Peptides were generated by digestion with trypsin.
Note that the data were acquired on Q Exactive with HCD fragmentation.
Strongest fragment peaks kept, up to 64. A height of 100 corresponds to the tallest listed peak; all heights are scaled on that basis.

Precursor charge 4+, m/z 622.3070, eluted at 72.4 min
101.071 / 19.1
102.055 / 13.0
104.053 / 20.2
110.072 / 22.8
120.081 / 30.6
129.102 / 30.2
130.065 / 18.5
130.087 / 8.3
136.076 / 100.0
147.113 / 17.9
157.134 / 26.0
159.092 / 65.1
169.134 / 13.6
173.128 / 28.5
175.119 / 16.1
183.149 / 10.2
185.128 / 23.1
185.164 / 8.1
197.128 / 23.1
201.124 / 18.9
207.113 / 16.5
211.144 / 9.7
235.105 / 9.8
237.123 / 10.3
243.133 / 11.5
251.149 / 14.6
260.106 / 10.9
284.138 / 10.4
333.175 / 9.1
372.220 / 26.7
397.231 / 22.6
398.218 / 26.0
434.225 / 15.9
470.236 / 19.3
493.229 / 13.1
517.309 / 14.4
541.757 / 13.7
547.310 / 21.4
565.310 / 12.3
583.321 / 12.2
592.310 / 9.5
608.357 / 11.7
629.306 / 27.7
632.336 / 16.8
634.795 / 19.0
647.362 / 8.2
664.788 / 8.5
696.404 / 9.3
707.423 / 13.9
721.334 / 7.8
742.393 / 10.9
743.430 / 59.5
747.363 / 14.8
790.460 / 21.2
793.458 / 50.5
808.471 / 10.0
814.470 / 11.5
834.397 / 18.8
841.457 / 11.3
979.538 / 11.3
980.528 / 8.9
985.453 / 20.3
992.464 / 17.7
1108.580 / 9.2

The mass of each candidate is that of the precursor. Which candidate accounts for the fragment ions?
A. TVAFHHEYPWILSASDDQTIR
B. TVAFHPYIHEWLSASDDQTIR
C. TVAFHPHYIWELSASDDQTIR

A

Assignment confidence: 0.99
Fragment matches:
101.07: imm Q
102.06: imm E
110.07: imm H
120.08: imm F
136.08: imm Y
159.09: imm W
173.13: a2
175.12: y1
201.12: b2
372.22: y3-NH3
493.23: b8^2
517.31: y4
541.76: b9^2
632.34: y5
634.80: b10^2
747.36: y6
834.40: y7
985.45: b8
992.46: y9